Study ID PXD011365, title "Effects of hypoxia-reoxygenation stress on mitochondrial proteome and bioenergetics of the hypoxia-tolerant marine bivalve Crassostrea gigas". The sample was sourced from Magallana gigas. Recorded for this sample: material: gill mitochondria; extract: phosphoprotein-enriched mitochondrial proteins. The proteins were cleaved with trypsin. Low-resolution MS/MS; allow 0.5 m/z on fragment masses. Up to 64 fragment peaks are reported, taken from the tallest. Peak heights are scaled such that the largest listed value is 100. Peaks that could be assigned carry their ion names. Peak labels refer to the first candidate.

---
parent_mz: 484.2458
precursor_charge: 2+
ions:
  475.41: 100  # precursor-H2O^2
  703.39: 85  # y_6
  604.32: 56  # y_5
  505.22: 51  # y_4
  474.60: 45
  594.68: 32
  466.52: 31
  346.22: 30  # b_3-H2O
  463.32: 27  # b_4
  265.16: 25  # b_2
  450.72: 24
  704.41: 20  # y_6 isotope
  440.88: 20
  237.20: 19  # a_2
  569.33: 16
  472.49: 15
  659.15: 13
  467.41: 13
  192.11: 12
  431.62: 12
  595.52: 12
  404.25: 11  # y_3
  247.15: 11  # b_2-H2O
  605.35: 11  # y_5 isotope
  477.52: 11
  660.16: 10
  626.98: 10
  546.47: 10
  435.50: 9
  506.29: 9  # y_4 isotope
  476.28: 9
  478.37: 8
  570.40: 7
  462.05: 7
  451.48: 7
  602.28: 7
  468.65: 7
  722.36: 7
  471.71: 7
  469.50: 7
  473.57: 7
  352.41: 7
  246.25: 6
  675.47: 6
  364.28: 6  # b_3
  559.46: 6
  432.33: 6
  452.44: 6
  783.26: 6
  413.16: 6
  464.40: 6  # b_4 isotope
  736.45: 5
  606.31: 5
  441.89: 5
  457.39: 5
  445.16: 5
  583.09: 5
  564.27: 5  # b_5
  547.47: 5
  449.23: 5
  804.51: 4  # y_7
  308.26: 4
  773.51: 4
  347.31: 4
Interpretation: YTVVTNDR
Probability: 99%
PTMs: none
Molecular formula: C41H66N12O15
Precursor mass error: -0.0 ppm
Explained intensity: 50%
Bond coverage: 5 of 7
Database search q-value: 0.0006
Precursor neutral mass: 966.477 Da
Order not shown by the fragments: N6-R8